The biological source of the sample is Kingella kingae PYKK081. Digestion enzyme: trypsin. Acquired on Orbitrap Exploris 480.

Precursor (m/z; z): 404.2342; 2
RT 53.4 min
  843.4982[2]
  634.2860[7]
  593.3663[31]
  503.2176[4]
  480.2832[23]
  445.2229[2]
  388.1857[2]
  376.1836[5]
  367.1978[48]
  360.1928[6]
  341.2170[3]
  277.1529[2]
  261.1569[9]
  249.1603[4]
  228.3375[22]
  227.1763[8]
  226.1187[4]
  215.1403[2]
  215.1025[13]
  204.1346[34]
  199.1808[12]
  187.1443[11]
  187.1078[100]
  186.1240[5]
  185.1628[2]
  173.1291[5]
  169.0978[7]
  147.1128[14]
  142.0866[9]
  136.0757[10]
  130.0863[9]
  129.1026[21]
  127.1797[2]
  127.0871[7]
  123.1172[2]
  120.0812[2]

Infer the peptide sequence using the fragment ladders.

The precursor appears at m/z 404.2342 with charge 2+; its neutral mass is 806.454 Da.

y series from the C-terminal end, starting value H2O + H+ (19.018):
y1 147.1128: +128.0950 = K
y2 204.1346: +57.0218 = G
y3 367.1978: +163.0632 = Y
y4 480.2832: +113.0854 = L/I
y5 593.3663: +113.0831 = L/I
Subtract the last y ion from the whole peptide (MH+): 214.09 = perhaps D + V (order unknown)

Combined: {214.09}LLYGK. These steps give only the mass of each gap. L = Leu or Ile.

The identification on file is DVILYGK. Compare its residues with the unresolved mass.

214.09 Da is DV, whose residues add up to 214.095.
Whole peptide: calculated 806.454 Da, measured 806.454.

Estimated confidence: 99%
Peak identities: 129.1026 [y1-H2O], 130.0863 [y1-NH3], 136.0757 [imm Y], 147.1128 [y1], 186.1240 [y2-H2O], 187.1078 [a2], 199.1808 [int. IL-CO], 204.1346 [y2], 215.1025 [b2], 227.1763 [int. IL], 249.1603 [int. LY-CO], 277.1529 [int. LY], 367.1978 [y3], 480.2832 [y4], 593.3663 [y5]